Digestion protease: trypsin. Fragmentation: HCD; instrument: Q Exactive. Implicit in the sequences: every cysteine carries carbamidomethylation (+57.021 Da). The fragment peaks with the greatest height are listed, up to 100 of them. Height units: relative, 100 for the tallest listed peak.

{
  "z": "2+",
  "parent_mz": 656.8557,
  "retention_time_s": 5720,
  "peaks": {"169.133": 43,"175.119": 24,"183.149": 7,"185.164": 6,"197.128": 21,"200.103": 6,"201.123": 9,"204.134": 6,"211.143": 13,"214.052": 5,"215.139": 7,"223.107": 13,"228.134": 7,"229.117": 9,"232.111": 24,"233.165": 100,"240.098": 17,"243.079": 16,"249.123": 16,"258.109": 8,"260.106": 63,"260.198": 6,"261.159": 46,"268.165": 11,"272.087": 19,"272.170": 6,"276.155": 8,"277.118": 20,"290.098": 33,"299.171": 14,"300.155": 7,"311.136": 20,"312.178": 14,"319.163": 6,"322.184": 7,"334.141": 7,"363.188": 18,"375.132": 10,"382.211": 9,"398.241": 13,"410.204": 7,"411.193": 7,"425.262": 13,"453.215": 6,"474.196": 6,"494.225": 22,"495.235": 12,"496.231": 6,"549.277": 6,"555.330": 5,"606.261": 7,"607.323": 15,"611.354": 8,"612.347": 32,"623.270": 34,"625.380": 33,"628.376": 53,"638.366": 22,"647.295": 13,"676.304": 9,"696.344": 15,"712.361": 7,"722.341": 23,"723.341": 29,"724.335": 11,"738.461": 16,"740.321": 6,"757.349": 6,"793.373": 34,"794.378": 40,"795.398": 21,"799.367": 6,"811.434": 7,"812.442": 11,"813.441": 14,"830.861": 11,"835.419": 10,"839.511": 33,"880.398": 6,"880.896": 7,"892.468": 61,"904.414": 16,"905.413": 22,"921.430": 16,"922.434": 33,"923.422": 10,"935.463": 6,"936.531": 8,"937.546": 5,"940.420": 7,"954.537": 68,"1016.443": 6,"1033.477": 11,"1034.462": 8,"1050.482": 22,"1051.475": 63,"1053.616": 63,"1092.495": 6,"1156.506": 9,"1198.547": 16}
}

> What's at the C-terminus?
Arginine, symbol R.

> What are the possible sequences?
* VCVDTISLLHR (prob. 99%)

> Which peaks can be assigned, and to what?
954.54 y8; 260.11 b2; 839.51 y7; 625.38 y5; 232.11 a2; 175.12 y1; 738.46 y6; 607.32 y10++; 312.18 y2; 425.26 y3; 375.13 CVD internal; 936.53 y8-H2O; 757.35 b7-H2O; 474.20 b4

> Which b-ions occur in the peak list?
b2 and b4.

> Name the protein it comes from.
3-dehydroquinate synthase homolog (aq_1922, O67751), residues 171 to 181.

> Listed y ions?
y1, y2, y3, y5, y6, y7, y8 and y10.

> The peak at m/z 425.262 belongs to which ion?
Ion y3 is the peak at m/z 425.262: the last 3 residues (LHR), charge 1+.